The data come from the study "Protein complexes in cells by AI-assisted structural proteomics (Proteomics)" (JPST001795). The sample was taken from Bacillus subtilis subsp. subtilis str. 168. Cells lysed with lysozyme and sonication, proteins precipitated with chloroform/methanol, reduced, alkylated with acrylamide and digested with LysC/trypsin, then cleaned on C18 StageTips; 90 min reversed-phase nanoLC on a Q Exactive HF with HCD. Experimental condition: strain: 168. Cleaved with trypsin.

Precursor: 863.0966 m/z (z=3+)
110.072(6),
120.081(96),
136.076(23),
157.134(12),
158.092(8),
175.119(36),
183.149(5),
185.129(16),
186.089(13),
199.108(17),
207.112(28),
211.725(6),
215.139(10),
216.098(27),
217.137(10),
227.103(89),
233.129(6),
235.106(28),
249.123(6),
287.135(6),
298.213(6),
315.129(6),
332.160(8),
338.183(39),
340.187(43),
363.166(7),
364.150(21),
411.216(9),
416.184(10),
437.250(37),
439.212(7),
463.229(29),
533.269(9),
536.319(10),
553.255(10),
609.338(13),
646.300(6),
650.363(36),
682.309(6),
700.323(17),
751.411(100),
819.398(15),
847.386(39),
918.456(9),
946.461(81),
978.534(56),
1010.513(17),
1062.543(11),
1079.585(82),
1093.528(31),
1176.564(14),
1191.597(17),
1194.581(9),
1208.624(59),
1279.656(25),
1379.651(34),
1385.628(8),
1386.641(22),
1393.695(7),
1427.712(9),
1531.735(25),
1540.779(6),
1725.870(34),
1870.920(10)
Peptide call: MLGHNFFVFTNAETNLTNVVYR
Reliability: 99%
Lower-ranked matches: none
Formula: C118H175N31O33S
Theoretical neutral mass: 2586.2689 Da
Share of listed intensity explained: 67%
Bond coverage: 17 of 21
From protein: Ribosome hibernation promotion factor (yvyD, P28368)
Measured neutral mass: 2586.268 Da
Peptide ends: one end was not made by the enzyme
Stretches of unproven order: M1-H4, N15-L16
Annotation:
110.072(6) H immonium,
120.081(96) F immonium,
136.076(23) Y immonium,
157.134(12) unknown,
158.092(8) y1-NH3,
175.119(36) y1,
183.149(5) unknown,
185.129(16) unknown,
186.089(13) int. NA,
199.108(17) unknown,
207.112(28) unknown,
211.725(6) unknown,
215.139(10) int. LT,
216.098(27) int. TN,
217.137(10) a2,
227.103(89) unknown,
233.129(6) unknown,
235.106(28) unknown,
249.123(6) int. FT,
287.135(6) int. TNA,
298.213(6) unknown,
315.129(6) int. NAE,
332.160(8) unknown,
338.183(39) y2,
340.187(43) unknown,
363.166(7) int. FTN,
364.150(21) unknown,
411.216(9) a4,
416.184(10) unknown,
437.250(37) y3,
439.212(7) b4,
463.229(29) unknown,
533.269(9) unknown,
536.319(10) y4,
553.255(10) b5,
609.338(13) unknown,
646.300(6) b11-NH3²⁺,
650.363(36) y5,
682.309(6) b6-H2O,
700.323(17) b6,
751.411(100) y6,
819.398(15) a7,
847.386(39) b7,
918.456(9) unknown,
946.461(81) b8,
978.534(56) y8,
1010.513(17) unknown,
1062.543(11) unknown,
1079.585(82) y9,
1093.528(31) b9,
1176.564(14) b10-H2O,
1191.597(17) y10-NH3,
1194.581(9) b10,
1208.624(59) y10,
1279.656(25) y11,
1379.651(34) b12,
1385.628(8) unknown,
1386.641(22) unknown,
1393.695(7) y12,
1427.712(9) unknown,
1531.735(25) unknown,
1540.779(6) unknown,
1725.870(34) unknown,
1870.920(10) y16-NH3